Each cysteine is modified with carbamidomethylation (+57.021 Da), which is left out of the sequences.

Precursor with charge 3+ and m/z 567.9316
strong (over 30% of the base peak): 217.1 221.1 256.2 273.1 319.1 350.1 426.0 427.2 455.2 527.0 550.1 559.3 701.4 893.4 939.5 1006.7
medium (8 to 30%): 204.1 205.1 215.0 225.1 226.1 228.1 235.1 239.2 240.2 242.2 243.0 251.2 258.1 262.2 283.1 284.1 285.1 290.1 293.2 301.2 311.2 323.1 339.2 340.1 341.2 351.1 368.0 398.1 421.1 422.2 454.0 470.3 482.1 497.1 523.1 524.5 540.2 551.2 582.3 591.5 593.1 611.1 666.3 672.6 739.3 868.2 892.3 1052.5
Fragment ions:
m/z 262.2: y2
m/z 273.1: a2
m/z 283.1: b2-H2O
m/z 301.2: b2 or y3-H2O
m/z 319.1: y3
m/z 470.3: y8^2
m/z 482.1: y4
m/z 527.0: y9^2
m/z 591.5: y10^2
m/z 593.1: y5-H2O
m/z 611.1: y5
m/z 672.6: y11^2
m/z 701.4: y12^2
m/z 739.3: y6
m/z 868.2: y7
m/z 939.5: y8
m/z 1052.5: y9
Interpretation: NWGYELAEKEYGDK
Confidence: confident
Next best: none close
Molecular formula: C77H108N18O26 | Monoisotopic mass: 1700.7682 Da | Explained intensity: 34% | Backbone bonds with an ion: 11 of 13 | Source protein: Isocitrate dehydrogenase [NADP] (icd, P39126) | Residues: 234-247 | Observed mass: 1700.773 Da

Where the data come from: organism=Bacillus subtilis subsp. subtilis NCIB 3610 = ATCC 6051 = DSM 10. Recorded for this sample: strain: NCIB 3610; material: pellicle biofilm cells; time: 28 h. Protease used: trypsin. Fragmentation was carried out by HCD. Fragment tolerance: 0.5 m/z.